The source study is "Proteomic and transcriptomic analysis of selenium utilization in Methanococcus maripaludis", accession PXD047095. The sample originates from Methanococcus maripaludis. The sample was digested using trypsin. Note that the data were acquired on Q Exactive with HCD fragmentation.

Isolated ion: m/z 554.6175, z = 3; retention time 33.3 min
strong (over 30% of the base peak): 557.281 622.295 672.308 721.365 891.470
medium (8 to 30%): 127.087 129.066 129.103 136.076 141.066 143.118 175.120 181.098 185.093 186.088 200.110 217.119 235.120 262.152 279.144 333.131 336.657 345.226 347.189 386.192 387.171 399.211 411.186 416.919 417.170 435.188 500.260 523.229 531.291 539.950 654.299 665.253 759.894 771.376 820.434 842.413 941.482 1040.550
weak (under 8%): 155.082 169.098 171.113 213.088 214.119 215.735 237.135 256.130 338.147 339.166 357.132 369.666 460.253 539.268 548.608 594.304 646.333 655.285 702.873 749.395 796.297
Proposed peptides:
1) ANAEHVVVAVDGTHSR	99%
Calculated mass: 1660.8281 Da | Error: +1.5 ppm | Matched intensity: 63% | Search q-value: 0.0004 | Residues the ladder does not order: A1-N2, A3-H5
Ions assigned:
- y6, 672.308
- y5, 557.281
- b7, 721.365
- b9, 891.470
- b6, 622.295
- b8, 820.434
- y7, 771.376
- y8, 842.413
- y1, 175.120
- y5^2, 279.144
- y6^2, 336.657
- y9, 941.482
- b2, 186.088
- b5, 523.229
- y10, 1040.550
- y3, 399.211
- y2, 262.152
- int(VA-CO), 143.118
- y4, 500.260
- y6-H2O, 654.299
- y3^2, 200.110
- y7^2, 386.192
- int(VA), 171.113
- a6, 594.304
- int(HV), 237.135
- int(AEH), 338.147
- y5-H2O, 539.268
- y6-NH3, 655.285